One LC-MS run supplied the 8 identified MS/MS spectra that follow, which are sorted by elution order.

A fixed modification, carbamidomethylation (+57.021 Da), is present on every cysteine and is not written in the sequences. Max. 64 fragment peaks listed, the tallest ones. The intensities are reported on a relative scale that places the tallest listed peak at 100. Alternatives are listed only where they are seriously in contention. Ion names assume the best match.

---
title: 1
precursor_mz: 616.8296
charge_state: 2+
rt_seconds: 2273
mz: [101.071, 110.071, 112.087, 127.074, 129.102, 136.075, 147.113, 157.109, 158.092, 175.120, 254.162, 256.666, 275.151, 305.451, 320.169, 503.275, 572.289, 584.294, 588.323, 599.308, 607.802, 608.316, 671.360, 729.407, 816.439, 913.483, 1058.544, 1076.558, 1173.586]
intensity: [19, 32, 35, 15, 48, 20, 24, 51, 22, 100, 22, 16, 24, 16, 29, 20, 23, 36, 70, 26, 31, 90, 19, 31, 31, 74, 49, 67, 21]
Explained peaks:
175.120,y1+
913.483,y9+
1076.558,y10+
320.169,b2+
729.407,b6+
816.439,b7+
1058.544,b10+
157.109,y1-H2O+
158.092,y1-NH3+
608.316,precursor-NH3++
101.071,imm. Q
112.087,imm. R-NH3
136.075,imm. Y
Possible identities:
1. RYPAQLSGGQR (99%)
Mass error: +2.0 ppm

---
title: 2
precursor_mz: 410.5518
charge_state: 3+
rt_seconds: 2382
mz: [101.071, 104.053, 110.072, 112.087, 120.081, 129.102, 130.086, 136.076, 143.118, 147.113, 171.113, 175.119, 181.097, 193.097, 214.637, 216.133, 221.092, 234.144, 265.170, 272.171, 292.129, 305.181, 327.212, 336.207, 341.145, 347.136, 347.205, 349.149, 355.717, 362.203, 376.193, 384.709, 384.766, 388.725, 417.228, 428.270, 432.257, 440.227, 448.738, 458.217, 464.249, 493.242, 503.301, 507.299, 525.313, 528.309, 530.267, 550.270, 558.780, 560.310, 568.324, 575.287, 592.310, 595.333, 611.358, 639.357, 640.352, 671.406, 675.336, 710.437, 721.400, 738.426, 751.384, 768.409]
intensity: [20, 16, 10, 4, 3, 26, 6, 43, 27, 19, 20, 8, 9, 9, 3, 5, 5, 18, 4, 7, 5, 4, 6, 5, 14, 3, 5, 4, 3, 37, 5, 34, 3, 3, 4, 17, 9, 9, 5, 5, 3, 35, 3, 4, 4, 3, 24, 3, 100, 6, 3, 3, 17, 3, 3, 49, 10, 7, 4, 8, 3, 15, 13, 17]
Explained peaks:
175.119,y1+
272.171,y2+
428.270,y3+
214.637,y3++
768.409,y6+
384.709,y6++
448.738,y7++
530.267,y8++
558.780,y9++
171.113,b2+
751.384,y6-NH3+
376.193,y6-NH3++
440.227,y7-NH3++
550.270,y9-NH3++
143.118,a2+
193.097,int. GY-CO
221.092,int. GY
292.129,int. YQ
341.145,int. PQD
349.149,int. GYQ
101.071,imm. Q
112.087,imm. R-NH3
136.076,imm. Y
Possible identities:
1. LGYQPQDRPR (99%)
Mass error: +1.9 ppm

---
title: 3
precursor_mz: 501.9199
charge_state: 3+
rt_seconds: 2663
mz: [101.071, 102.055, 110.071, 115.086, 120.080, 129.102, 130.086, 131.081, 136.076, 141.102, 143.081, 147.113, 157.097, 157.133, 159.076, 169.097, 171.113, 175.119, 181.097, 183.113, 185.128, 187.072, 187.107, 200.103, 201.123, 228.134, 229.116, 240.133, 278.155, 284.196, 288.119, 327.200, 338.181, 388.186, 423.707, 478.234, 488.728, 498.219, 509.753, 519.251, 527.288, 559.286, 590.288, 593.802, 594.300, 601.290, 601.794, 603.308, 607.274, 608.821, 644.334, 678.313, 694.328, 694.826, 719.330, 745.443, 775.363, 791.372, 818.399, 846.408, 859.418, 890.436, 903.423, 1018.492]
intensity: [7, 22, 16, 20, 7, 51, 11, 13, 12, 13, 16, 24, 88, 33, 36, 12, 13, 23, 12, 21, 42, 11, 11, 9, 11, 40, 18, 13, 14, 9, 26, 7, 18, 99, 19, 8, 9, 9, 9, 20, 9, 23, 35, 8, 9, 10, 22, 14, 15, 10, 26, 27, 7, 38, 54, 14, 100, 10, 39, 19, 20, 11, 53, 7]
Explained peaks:
175.119,y1+
644.334,y5+
791.372,y6+
890.436,y7+
1018.492,y8+
509.753,y8++
559.286,y9++
608.821,y10++
159.076,b2+
288.119,b3+
527.288,y9-CH4SO++
131.081,a2+
101.071,imm. Q
102.055,imm. E
Possible identities:
1. TGEVVQVM(+15.99)PKEDR (90%)
Mass error: -1.3 ppm
Probable co-eluting peptide: VGAPAEAEMK, charge 2, m/z 501.75; its peaks: y1+ 147.113, b2+ 157.097, b3+ 228.134, y2+ 278.155, y4+ 478.234, y5+ 607.274, y6+ 678.313, y7+ 775.363, y9+ 903.423

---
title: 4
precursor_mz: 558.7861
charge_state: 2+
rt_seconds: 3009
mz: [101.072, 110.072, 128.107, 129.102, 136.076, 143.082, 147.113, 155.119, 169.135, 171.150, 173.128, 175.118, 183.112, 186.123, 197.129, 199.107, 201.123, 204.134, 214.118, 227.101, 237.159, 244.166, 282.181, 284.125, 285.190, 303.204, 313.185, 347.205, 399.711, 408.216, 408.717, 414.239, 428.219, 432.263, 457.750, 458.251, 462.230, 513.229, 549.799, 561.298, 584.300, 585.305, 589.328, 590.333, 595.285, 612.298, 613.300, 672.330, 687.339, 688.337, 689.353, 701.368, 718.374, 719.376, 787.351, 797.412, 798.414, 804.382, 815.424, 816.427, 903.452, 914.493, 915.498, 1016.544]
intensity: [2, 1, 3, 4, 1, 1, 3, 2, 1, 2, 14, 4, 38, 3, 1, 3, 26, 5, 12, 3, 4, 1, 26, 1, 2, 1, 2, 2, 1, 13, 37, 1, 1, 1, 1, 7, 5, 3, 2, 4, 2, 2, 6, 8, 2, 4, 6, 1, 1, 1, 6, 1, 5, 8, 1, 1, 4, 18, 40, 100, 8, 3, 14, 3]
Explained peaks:
175.118,y1+
347.205,y3+
462.230,y4+
561.298,y5+
689.353,y6+
804.382,y7+
903.452,y8+
214.118,b3+
313.185,b4+
672.330,y6-NH3+
787.351,y7-NH3+
186.123,a3+
285.190,a4+
101.072,imm. Q
Possible identities:
1. GGVVDQVDATR (90%)
Mass error: +0.5 ppm
Probable co-eluting peptide: VTVPEGTQVGK, charge 2, m/z 557.81; its peaks: y1+ 147.113, b2+ 201.123, y2+ 204.134, y3+ 303.204, y6+ 589.328, y7+ 718.374, y8+ 815.424, y9+ 914.493

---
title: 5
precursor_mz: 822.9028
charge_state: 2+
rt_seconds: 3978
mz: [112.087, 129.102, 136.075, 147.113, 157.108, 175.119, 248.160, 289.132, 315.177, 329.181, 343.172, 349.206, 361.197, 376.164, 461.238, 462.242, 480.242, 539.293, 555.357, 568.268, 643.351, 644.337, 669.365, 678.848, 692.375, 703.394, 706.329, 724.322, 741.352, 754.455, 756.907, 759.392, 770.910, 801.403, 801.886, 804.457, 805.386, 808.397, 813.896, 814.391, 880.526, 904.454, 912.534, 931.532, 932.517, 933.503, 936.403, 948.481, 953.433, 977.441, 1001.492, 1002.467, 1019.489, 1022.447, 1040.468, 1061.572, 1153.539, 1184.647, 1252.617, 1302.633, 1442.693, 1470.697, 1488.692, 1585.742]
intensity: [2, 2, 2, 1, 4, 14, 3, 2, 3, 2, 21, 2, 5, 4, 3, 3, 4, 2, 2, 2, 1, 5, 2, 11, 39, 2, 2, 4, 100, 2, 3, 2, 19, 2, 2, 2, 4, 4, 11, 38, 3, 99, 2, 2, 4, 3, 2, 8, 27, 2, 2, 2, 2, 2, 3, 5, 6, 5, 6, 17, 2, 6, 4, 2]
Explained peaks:
175.119,y1+
692.375,y6+
904.454,y8+
1019.489,y9+
1302.633,y12+
1488.692,y14+
343.172,b3+
539.293,b5+
741.352,b7+
953.433,b9+
1040.468,b10+
1153.539,b11+
1252.617,b12+
1470.697,b14+
157.108,y1-H2O+
289.132,y2-NH3+
376.164,y3-NH3+
724.322,b7-NH3+
936.403,b9-NH3+
1022.447,b10-H2O+
568.268,b11-H2O++
315.177,a3+
1442.693,a14+
813.896,precursor-H2O++
814.391,precursor-NH3++
112.087,imm. R-NH3
Possible identities:
1. RGEPVSDPDSIVSMR (99%)
Mass error: -1.6 ppm

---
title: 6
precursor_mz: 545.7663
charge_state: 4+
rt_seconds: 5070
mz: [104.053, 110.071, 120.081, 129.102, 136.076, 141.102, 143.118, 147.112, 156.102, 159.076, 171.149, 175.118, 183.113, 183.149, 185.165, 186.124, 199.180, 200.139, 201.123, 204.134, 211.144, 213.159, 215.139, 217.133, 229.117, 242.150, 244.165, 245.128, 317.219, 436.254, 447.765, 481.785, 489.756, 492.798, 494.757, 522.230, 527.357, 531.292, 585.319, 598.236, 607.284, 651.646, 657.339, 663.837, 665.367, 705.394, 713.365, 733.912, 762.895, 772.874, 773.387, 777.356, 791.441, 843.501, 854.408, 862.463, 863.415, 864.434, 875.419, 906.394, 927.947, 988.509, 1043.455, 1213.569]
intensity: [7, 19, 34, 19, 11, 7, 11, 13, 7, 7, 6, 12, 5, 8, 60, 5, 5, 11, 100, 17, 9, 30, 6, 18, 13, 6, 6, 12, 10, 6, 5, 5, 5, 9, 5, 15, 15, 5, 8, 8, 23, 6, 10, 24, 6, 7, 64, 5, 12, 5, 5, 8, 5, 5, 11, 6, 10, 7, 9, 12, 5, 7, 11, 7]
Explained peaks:
147.112,y1+
204.134,y2+
317.219,y3+
527.357,y5+
447.765,y8++
772.874,y13++
854.408,y14++
927.947,y15++
229.117,b2+
129.102,y1-H2O+
186.124,y2-H2O+
201.123,a2+
104.053,imm. M
110.071,imm. H
120.081,imm. F
136.076,imm. Y
Possible identities:
1. DIPFYSHCEHHMVPIIGK (98%)
Mass error: +0.8 ppm
Probable co-eluting peptide: LVVIGLHEMDEGAVR, charge 3, m/z 546.63; its peaks: y1+ 175.118, b2+ 213.159, y5+ 531.292, y7+ 777.356, y8+ 906.394, y9+ 1043.455, y11+ 1213.569

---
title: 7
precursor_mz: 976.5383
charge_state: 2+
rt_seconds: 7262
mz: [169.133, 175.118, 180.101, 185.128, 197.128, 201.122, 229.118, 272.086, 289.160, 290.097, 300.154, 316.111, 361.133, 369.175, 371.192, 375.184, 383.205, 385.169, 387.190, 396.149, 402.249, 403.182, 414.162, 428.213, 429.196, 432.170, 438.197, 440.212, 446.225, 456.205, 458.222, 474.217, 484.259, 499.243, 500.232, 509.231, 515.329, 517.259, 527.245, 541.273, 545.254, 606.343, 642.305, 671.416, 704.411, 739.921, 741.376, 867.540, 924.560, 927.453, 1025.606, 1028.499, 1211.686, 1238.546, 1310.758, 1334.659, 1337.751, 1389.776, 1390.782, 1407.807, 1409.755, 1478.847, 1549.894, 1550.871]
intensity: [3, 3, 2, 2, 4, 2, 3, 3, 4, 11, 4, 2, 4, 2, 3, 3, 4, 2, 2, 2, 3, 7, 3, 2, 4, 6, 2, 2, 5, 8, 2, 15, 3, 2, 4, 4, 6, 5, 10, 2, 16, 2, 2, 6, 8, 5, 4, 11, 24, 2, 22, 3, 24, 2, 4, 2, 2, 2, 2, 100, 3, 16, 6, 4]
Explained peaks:
175.118,y1+
289.160,y2+
402.249,y3+
515.329,y4+
671.416,y6+
867.540,y8+
924.560,y9+
1025.606,y10+
1211.686,y11+
606.343,y11++
1310.758,y12+
1407.807,y13+
704.411,y13++
1478.847,y14+
739.921,y14++
1549.894,y15+
290.097,b3+
403.182,b4+
474.217,b5+
545.254,b6+
642.305,b7+
741.376,b8+
927.453,b9+
1028.499,b10+
1390.782,y13-NH3+
272.086,b3-H2O+
385.169,b4-H2O+
456.205,b5-H2O+
527.245,b6-H2O+
375.184,a4+
446.225,a5+
517.259,a6+
169.133,int. PV-CO
185.128,int. LA
197.128,int. PV
201.122,int. DL-CO
229.118,int. DL
300.154,int. DLA
371.192,int. DLAA
383.205,int. PVW
541.273,int. PVWTG
Possible identities:
1. SSDLAAPVWTGPVGVLINR (99%)
Mass error: +4.8 ppm

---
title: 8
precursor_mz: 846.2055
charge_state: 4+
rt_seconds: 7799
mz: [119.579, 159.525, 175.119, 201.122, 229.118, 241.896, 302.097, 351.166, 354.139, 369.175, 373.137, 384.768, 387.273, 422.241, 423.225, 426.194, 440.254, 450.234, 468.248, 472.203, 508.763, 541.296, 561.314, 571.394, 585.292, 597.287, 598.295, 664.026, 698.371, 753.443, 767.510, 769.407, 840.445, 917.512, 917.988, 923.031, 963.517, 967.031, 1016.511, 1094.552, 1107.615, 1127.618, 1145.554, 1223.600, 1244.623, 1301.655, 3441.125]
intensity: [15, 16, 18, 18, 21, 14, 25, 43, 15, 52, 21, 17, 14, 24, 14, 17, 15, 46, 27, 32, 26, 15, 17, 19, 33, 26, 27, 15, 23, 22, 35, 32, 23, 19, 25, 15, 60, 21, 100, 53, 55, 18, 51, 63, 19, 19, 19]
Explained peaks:
175.119,y1+
387.273,y3+
571.394,y5+
767.510,y7+
917.512,y18++
967.031,y19++
1107.615,y22++
302.097,b3+
373.137,b4+
472.203,b5+
585.292,b6+
698.371,b7+
769.407,b8+
840.445,b9+
369.175,int. GDVP
Possible identities:
1. DADAVLLAAGGDVPAIVAEAGQHIGDSTPVALLVR (90%)
Mass error: -0.3 ppm

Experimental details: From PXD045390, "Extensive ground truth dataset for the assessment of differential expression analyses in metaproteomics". Protein digestion was performed with trypsin. Instrument: Orbitrap Exploris 480, HCD.